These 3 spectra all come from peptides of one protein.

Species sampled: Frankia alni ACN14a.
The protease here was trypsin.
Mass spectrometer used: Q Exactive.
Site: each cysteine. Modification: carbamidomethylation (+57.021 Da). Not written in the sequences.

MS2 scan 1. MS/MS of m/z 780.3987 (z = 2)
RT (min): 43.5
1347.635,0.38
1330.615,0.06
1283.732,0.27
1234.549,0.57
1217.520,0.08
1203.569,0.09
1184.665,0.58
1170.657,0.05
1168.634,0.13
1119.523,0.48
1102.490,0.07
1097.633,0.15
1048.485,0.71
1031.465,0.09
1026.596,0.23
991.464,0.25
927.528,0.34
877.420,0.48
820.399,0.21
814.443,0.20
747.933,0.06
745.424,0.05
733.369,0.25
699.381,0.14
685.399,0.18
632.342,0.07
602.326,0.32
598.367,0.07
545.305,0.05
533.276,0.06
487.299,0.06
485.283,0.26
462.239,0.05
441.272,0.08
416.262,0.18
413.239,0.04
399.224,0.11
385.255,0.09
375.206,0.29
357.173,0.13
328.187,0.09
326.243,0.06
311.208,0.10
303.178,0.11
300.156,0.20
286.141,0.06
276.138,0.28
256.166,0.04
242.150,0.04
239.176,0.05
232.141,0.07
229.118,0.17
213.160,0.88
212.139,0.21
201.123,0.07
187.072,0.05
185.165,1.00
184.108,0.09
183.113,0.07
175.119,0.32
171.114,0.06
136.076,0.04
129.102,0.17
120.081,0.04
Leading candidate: LVLDAGNGSMGELQR (almost certain, 99%)
Fragment annotation:
175.119 → y1
185.165 → a2
187.072 → int. DA
201.123 → int. LD-CO
213.160 → b2
229.118 → int. LD
242.150 → int. LQ
300.156 → int. LDA
303.178 → y2
326.243 → b3
328.187 → int. VLD
399.224 → int. VLDA
416.262 → y3
441.272 → b4
545.305 → y4
602.326 → y5
733.369 → y6
820.399 → y7
877.420 → y8
991.464 → y9
1031.465 → y10-NH3
1048.485 → y10
1102.490 → y11-NH3
1119.523 → y11
1217.520 → y12-NH3
1234.549 → y12
1330.615 → y13-NH3
1347.635 → y13
Likely also present: M(ox)KVSAVLESLPGVGR, charge 2, m/z 779.94; its peaks: y2 232.141, b2 276.138, b3 375.206, b4 462.239, y5 485.283, b5 533.276, y6 598.367, b6 632.342, y7 685.399, b7 745.424, y8 814.443, y9 927.528, y10 1026.596, y11 1097.633, y12 1184.665, y13 1283.732

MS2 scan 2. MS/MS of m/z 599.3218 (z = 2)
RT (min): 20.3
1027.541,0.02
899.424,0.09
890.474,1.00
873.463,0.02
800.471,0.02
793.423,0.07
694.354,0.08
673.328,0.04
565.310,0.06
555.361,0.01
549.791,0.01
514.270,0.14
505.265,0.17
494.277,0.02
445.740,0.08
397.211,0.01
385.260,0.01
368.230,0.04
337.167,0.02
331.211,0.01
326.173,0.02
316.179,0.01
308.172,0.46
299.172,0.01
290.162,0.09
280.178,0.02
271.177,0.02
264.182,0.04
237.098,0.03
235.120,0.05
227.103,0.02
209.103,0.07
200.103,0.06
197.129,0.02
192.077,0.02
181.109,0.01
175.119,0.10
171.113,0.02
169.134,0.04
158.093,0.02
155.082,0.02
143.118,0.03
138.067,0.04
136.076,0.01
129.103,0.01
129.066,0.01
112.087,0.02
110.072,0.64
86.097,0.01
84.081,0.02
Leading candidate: VAHPVEAYGVR (almost certain, 99%)
Fragment annotation:
110.072 → immonium H
112.087 → immonium R-NH3
136.076 → immonium Y
143.118 → a2
158.093 → y1-NH3
169.134 → int. PV-CO
171.113 → b2
175.119 → y1
181.109 → int. AH-CO
197.129 → int. PV
209.103 → int. AH
235.120 → int. HP
280.178 → a3
290.162 → b3-H2O
308.172 → b3
326.173 → int. PVE
331.211 → y3
397.211 → y7(2+)
445.740 → y8(2+)
494.277 → y4
505.265 → y9-H2O(2+)
514.270 → y9(2+)
549.791 → y10(2+)
565.310 → y5
694.354 → y6
793.423 → y7
890.474 → y8
1027.541 → y9

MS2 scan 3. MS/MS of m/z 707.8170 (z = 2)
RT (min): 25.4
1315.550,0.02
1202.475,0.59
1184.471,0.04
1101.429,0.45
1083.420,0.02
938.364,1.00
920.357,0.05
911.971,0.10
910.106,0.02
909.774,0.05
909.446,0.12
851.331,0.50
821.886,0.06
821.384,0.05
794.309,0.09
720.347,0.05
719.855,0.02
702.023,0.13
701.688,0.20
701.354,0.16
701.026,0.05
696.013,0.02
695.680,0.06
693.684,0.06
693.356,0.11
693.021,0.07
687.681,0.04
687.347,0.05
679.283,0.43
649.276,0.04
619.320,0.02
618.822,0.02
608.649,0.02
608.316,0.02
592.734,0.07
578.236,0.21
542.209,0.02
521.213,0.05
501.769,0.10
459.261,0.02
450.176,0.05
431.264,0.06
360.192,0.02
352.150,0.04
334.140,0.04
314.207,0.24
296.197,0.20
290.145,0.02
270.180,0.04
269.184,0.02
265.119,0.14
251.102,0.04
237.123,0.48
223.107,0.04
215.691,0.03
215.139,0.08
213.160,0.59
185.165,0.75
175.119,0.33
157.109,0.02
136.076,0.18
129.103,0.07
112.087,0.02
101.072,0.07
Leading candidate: VLTYSGDTGACDR (almost certain, 99%)
Fragment annotation:
112.087 → immonium R-NH3
136.076 → immonium Y
157.109 → y1-H2O
175.119 → y1
185.165 → a2
213.160 → b2
215.139 → int. LT
223.107 → int. YS-CO
237.123 → int. TY-CO
251.102 → int. YS
265.119 → int. TY
290.145 → y2
296.197 → b3-H2O
314.207 → b3
334.140 → int. TYS-H2O
352.150 → int. TYS
450.176 → y3
459.261 → b4-H2O
521.213 → y4
542.209 → y10-H2O(2+)
578.236 → y5
592.734 → y11-H2O(2+)
649.276 → y12-H2O(2+)
679.283 → y6
794.309 → y7
851.331 → y8
920.357 → y9-H2O
938.364 → y9
1083.420 → y10-H2O
1101.429 → y10
1184.471 → y11-H2O
1202.475 → y11
1315.550 → y12

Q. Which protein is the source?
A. Metallo-beta-lactamase domain-containing protein (FRAAL1504, Q0RQL4).

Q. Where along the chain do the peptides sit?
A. LVLDAGNGSMGELQR (8-22), VAHPVEAYGVR (113-123), VLTYSGDTGACDR (130-142).

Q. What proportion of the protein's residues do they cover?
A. Out of 225 residues, 39; that is 17%.